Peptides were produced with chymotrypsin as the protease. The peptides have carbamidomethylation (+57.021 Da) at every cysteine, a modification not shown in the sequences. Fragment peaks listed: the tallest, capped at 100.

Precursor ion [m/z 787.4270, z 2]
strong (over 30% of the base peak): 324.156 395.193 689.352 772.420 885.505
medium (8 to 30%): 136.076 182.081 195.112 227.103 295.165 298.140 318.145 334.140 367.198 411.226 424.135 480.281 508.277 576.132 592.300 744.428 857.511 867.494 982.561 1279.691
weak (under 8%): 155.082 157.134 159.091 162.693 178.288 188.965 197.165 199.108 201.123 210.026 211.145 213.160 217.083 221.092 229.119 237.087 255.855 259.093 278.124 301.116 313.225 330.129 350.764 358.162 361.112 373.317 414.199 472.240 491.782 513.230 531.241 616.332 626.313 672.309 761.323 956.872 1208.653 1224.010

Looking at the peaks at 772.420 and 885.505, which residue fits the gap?
Subtraction gives 113.085, which matches the residue mass of leucine or isoleucine (L/I) (113.084).

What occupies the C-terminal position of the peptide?
Tyrosine, Y.

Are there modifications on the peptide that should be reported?
None.

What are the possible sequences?
KIATSDGVLPPEALY - confident, 99%

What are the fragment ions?
182.08 → y1
295.17 → y2
592.30 → y5
689.35 → y6
313.23 → b3
616.33 → b6
772.42 → b8
885.51 → b9
982.56 → b10
491.78 → b10^2
1208.65 → b12
1279.69 → b13
867.49 → b9-H2O
744.43 → a8
857.51 → a9
298.14 → internal PEA
324.16 → internal PPE
395.19 → internal PPEA
411.23 → internal PEAL
508.28 → internal PPEAL
136.08 → immonium Y

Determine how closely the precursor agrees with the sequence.
Calc. m/z 787.4272, error -0.3 ppm.